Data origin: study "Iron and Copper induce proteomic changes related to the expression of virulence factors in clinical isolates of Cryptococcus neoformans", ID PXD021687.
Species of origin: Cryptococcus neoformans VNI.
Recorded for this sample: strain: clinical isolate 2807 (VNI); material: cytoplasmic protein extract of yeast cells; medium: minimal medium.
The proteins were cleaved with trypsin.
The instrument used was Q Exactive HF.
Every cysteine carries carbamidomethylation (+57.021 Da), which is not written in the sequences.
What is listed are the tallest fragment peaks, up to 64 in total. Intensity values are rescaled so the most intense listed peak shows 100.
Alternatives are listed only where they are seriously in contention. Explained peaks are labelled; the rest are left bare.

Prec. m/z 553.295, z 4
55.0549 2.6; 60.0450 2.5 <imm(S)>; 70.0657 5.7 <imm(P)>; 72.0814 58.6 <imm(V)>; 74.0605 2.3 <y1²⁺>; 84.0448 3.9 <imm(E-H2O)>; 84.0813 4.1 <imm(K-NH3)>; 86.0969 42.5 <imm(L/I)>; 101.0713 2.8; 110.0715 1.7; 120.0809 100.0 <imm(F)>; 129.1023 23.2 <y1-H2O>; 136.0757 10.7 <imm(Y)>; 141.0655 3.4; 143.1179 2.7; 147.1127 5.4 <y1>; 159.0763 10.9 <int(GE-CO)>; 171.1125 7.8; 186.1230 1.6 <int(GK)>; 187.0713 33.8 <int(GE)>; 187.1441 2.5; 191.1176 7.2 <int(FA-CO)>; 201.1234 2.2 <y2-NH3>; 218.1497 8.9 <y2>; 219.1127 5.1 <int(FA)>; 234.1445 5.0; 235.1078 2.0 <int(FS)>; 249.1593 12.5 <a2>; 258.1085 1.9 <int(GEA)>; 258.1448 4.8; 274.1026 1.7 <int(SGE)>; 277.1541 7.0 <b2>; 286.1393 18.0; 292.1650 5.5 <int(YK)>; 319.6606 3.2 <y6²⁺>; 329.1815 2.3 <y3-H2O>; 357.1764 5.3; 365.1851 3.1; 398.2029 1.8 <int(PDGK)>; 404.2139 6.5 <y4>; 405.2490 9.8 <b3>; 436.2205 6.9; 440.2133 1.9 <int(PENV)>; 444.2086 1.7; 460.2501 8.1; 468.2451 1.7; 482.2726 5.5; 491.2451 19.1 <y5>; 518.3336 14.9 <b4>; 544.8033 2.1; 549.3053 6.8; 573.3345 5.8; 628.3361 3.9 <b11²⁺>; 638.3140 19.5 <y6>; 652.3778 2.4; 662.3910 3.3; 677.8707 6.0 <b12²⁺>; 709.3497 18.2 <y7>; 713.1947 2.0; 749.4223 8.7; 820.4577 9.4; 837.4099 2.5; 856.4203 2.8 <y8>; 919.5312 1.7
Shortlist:
1. IYKIPDGKPENVFAFSGEAK (prob. 0.99)
Chemical formula: C103H156N24O30 | Bond coverage: 11 of 19 | Protein match: Inorganic pyrophosphatase (CNAG_02545, J9VM09) | Protein positions: 214-233 | Residues whose order the peaks leave open: I1-Y2, P5-N11, G17-E18